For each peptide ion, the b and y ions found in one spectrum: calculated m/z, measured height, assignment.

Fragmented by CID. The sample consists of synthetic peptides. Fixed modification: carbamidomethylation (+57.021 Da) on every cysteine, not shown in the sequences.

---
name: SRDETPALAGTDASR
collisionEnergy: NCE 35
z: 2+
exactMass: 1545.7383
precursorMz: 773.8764
mz: [244.140,262.151,333.188,339.164,359.167,379.177,395.706,431.225,448.215,471.238,479.751,488.210,530.275,549.263,550.273,589.258,594.796,606.284,607.786,643.305,652.310,677.321,686.310,730.360,757.348,790.405,861.442,870.432,941.469,958.495,998.490,1059.543,1099.538,1188.585,1214.565,1285.602,1303.612,1372.634,1459.714]
rel_int: [12,7,63,1,18,2,4,3,2,9,3,33,14,3,3,22,4,18,5,1,11,21,5,17,20,9,5,13,22,45,6,46,4,21,100,14,29,10,1]
ann: ["b2","y2","y3","y7²⁺","b3","b7²⁺","y8²⁺","y9²⁺","y4","b9²⁺","y10²⁺","b4","y11²⁺","y5","b11²⁺","b5","y12²⁺","y6","b12²⁺","b13²⁺","y13²⁺","y7","b6","y14²⁺","b7","y8","y9","b8","b9","y10","b10","y11","b11","y12","b12","b13","y13","b14","y14"]

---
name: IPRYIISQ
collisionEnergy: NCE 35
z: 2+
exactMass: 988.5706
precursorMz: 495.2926
mz: [147.076,234.108,347.193,367.245,378.742,422.258,438.751,460.277,530.309,623.340,643.393,756.477,779.441,843.509,876.494]
rel_int: [8,52,10,4,1,3,22,1,3,3,26,100,4,39,8]
ann: ["y1","y2","y3","b3","b6²⁺","b7²⁺","y7²⁺","y4","b4","y5","b5","b6","y6","b7","y7"]

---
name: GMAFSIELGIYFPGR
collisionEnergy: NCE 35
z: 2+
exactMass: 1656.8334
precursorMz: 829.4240
mz: [329.193,476.262,639.325,735.393,752.409,809.430,906.439,1019.523,1164.641,1182.586,1329.655]
rel_int: [11,14,20,6,20,2,100,13,2,12,14]
ann: ["y3","y4","y5","y13²⁺","y6","y7","b9","b10","y10","b11","b12"]

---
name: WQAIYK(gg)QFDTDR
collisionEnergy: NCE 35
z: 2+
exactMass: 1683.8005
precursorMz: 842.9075
mz: [290.146,315.145,386.182,391.194,452.737,499.266,506.221,512.246,590.301,593.778,650.320,653.289,662.330,685.839,749.868,755.852,781.348,904.468,1023.485,1032.526,1179.595,1186.549,1294.621,1299.633,1370.670,1395.669,1510.696]
rel_int: [3,29,34,24,1,13,24,2,3,9,3,34,6,27,5,6,53,24,52,14,14,100,15,40,78,2,8]
ann: ["y2","b2","b3","y3","b6²⁺","b4","y4","y7²⁺","b8²⁺","y8²⁺","y9²⁺","y5","b5","y10²⁺","y11²⁺","b11²⁺","y6","b6","y7","b7","b8","y8","b9","y9","y10","b10","b11"]

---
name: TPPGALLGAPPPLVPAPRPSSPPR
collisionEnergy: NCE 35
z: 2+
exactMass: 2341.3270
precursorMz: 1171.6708
mz: [369.224,424.219,456.257,537.303,637.372,640.341,650.387,685.899,707.409,734.425,778.446,782.952,796.442,818.470,846.981,852.004,875.499,893.495,900.530,903.523,944.046,960.065,964.532,987.562,995.583,1024.094,1061.585,1069.604,1072.621,1084.615,1121.147,1160.653,1273.738,1281.757,1370.790,1378.809,1449.846,1467.843,1546.899,1564.896,1635.933,1692.954,1703.000,1806.038,1887.085,1919.123,1974.117]
rel_int: [10,1,4,3,2,17,7,1,5,26,23,67,1,14,11,2,6,10,2,10,2,4,21,1,6,8,21,2,100,2,10,9,4,7,4,2,3,7,8,44,3,9,6,2,2,1,6]
ann: ["y3","b5","y4","b6","y12²⁺","y6","b7","y13²⁺","b8","y14²⁺","b9","y15²⁺","y7","y16²⁺","y17²⁺","b18²⁺","b10","y8","b19²⁺","y18²⁺","b20²⁺","y19²⁺","y9","b21²⁺","y20²⁺","y21²⁺","y10","b12","y22²⁺","b23²⁺","y23²⁺","y11","y12","b14","y13","b15","b16","y14","b17","y15","y16","y17","b18","y18","b20","y19","b21"]

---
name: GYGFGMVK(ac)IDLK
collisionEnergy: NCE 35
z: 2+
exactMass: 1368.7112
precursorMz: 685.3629
mz: [221.092,260.197,278.114,375.224,379.245,425.182,444.765,473.276,482.203,488.308,546.810,575.320,613.244,656.852,658.413,712.312,757.482,882.418,888.522,945.544,995.502,1092.612,1110.529,1149.634,1223.613]
rel_int: [5,14,12,23,3,10,1,2,5,26,16,36,13,4,63,15,60,17,23,100,26,13,24,21,14]
ann: ["b2","y2","b3","y3","y6²⁺","b4","y7²⁺","y8²⁺","b5","y4","y9²⁺","y10²⁺","b6","y11²⁺","y5","b7","y6","b8","y7","y8","b9","y9","b10","y10","b11"]

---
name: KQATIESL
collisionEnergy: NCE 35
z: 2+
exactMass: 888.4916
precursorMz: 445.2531
mz: [132.102,215.126,219.134,257.161,271.668,328.198,336.190,348.177,379.706,429.246,461.261,542.330,562.308,633.345,671.372,758.404,761.404]
rel_int: [14,2,55,1,1,13,3,30,39,19,7,45,13,9,100,79,8]
ann: ["y1","b4²⁺","y2","b2","b5²⁺","b3","b6²⁺","y3","b7²⁺","b4","y4","b5","y5","y6","b6","b7","y7"]

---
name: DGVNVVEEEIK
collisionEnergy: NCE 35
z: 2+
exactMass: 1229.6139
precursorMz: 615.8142
mz: [260.197,272.124,386.167,389.239,480.256,485.235,518.282,529.790,558.301,584.304,647.325,713.346,746.393,842.389,845.461,959.504,971.432,1084.516]
rel_int: [3,11,8,4,4,37,12,6,1,14,33,6,100,4,21,58,5,10]
ann: ["y2","b3","b4","y3","y8²⁺","b5","y4","y9²⁺","y10²⁺","b6","y5","b7","y6","b8","y7","y8","b9","b10"]

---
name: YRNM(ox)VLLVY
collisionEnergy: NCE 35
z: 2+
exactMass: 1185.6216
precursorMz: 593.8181
mz: [182.081,281.150,394.234,397.205,453.747,503.281,512.286,680.318,753.422,793.403,906.487,1005.555]
rel_int: [5,3,2,3,12,100,5,1,2,10,10,9]
ann: ["y1","y2","y3","b6²⁺","b7²⁺","b8²⁺","y8²⁺","b5","y6","b6","b7","b8"]